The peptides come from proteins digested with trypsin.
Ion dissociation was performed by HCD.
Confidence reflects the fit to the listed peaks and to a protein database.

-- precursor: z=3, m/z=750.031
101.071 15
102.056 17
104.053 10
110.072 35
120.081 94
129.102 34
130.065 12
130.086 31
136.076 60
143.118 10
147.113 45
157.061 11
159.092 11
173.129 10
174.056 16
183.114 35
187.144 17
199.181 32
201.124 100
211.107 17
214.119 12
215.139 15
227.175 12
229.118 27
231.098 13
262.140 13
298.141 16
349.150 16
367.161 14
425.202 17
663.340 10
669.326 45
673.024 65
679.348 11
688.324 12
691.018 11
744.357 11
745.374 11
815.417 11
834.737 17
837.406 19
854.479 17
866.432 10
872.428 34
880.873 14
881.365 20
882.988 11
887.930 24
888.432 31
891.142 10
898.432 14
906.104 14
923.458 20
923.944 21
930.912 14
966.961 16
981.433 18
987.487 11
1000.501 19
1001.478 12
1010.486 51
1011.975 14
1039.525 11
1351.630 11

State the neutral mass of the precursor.
2247.071 Da, i.e. (m/z − 1.00728) × 3.

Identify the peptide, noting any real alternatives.
EVSSATNALRSMQGFPFYDK (99%)

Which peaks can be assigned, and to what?
a2 201.12, Imm-F 120.08, Imm-Y 136.08, y18++ 1010.49, y1 147.11, y5 669.33, y1-H2O 129.10, y15++ 13C 888.43, y1-NH3 130.09, b2 229.12, y15++ 887.93, y16++ 923.46, y14++ 837.41, a1 102.06, y3 425.20, b2-H2O 211.11, b3-H2O 298.14, y17++ 966.96, Imm-Q 101.07, y2 262.14, b13++ 688.32, y8 1001.48, precursor-NH3+++ 744.36, Imm-M 104.05

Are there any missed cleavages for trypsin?
1 altogether: after R10.